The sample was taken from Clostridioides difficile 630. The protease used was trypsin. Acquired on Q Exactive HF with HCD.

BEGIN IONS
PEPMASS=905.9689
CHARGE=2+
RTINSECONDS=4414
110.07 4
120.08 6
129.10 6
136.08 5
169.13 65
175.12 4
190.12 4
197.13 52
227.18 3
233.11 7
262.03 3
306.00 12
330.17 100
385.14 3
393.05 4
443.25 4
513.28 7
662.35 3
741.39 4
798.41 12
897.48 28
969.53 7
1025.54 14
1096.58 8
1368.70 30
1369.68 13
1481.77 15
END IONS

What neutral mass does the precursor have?
1809.923 Da [(m/z − 1.00728) × 2].

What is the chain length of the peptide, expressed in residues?
17 residues.

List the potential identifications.
ILFHTDAVQATGNIPVD
Match confidence: 99%
Other possibilities: none found

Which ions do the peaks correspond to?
{"y2": 233.11, "y3": 330.17, "y4": 443.25, "b2": 227.18, "b7": 798.41, "b8": 897.48, "b9": 1025.54, "b9++": 513.28, "b10": 1096.58, "b13": 1368.70, "b14": 1481.77, "b14++": 741.39, "internal-PV-CO": 169.13, "internal-PV": 197.13, "Imm-H": 110.07, "Imm-F": 120.08}

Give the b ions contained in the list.
b2, b7, b8, b9, b10, b13 and b14.